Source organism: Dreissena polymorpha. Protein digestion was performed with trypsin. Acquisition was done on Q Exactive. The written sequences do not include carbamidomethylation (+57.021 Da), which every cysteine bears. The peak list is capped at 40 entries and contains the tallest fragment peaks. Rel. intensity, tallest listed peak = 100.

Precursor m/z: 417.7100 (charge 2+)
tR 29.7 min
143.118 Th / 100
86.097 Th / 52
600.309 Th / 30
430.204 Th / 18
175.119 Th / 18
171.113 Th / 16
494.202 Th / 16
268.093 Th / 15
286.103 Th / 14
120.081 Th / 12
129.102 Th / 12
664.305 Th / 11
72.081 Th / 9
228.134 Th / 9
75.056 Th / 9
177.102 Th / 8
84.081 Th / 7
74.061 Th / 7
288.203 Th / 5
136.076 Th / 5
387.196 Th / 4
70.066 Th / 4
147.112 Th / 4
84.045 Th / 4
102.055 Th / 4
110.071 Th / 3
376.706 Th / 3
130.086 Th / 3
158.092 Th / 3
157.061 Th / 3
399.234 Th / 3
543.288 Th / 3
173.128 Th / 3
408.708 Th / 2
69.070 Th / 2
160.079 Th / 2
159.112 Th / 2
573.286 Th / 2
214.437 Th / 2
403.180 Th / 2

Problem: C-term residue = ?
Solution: R (arginine).

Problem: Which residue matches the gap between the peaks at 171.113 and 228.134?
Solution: gap=57.021; residue=glycine (G); residue mass=57.021

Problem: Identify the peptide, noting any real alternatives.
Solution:
  GIGIGM(+15.99)DR (95%)

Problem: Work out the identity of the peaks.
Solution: y1 at 175.119, y4 at 494.202, y6 at 664.305, b2 at 171.113, b3 at 228.134, y1-NH3 at 158.092, y4-CH4SO at 430.204, y5-CH4SO at 543.288, y6-CH4SO at 600.309, a2 at 143.118, precursor-H2O^2 at 408.708, immonium L/I at 86.097

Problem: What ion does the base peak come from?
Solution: m/z 143.118, ion a2, the first 2 residues (GI), charge 1+, minus CO.

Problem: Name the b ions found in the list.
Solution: b2 and b3.

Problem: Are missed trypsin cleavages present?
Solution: No missed sites.

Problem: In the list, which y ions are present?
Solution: y1, y4 and y6.